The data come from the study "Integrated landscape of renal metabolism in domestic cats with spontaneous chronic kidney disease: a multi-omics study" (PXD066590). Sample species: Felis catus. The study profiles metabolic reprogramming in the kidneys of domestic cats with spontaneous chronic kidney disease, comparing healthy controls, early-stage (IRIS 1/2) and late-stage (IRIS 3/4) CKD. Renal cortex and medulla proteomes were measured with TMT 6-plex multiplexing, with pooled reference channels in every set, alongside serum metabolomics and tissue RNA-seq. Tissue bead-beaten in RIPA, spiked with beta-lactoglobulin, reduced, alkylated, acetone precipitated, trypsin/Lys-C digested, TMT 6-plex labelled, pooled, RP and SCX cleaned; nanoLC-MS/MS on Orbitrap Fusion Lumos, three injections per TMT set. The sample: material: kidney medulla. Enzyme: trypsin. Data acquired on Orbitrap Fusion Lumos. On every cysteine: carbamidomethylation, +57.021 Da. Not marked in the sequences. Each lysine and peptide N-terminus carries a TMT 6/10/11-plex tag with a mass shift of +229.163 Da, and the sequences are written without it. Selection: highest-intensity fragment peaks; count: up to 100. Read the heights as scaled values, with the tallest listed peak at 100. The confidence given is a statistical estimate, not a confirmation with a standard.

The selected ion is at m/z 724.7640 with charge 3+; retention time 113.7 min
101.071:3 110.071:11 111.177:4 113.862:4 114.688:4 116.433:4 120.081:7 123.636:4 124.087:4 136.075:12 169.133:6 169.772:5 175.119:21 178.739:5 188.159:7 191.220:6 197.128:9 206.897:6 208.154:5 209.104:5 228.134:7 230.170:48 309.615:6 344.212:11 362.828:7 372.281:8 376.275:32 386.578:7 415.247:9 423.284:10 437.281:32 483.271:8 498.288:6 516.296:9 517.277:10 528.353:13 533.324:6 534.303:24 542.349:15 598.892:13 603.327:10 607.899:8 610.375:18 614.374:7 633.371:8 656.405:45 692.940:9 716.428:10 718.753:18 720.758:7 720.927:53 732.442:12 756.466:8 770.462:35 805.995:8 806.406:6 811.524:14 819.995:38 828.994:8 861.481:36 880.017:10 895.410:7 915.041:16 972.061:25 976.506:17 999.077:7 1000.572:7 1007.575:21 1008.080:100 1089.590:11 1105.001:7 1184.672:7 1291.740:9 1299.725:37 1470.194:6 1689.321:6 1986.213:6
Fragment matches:
imm. Y: 136.075
int VP-CO: 169.133
y1: 175.119
int VP: 197.128
cleaved tag: 230.170
b1: 344.212
b2: 415.247
b4^2: 437.281
b3-H2O: 498.288
b3: 516.296
y4-NH3: 517.277
y4: 534.303
b6^2: 542.349
b7^2: 598.892
y5: 633.371
b8^2: 656.405
prec-H2O^3: 718.753
b9^2: 720.927
y6: 732.442
b10^2: 770.462
b11^2: 819.995
y12^2: 828.994
y7: 861.481
y14^2: 915.041
y8: 976.506
y9: 1089.590
y10-H2O: 1184.672
y11: 1299.725
Rank 1: NATKPLLDEVVPVYR - 99%
Elemental formula: C94[13C]8H168N22[15N]2O27 | Theoretical neutral mass: 2171.2720 Da | Matched intensity: 53% | Backbone bonds with an ion: 11 of 14 | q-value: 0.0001 | From protein: Acyl-CoA binding domain containing 3 (ACBD3, A0ABI7WT68) | Observed mass: 2171.270 Da | Order taken from the database: P5-L6, P12-Y14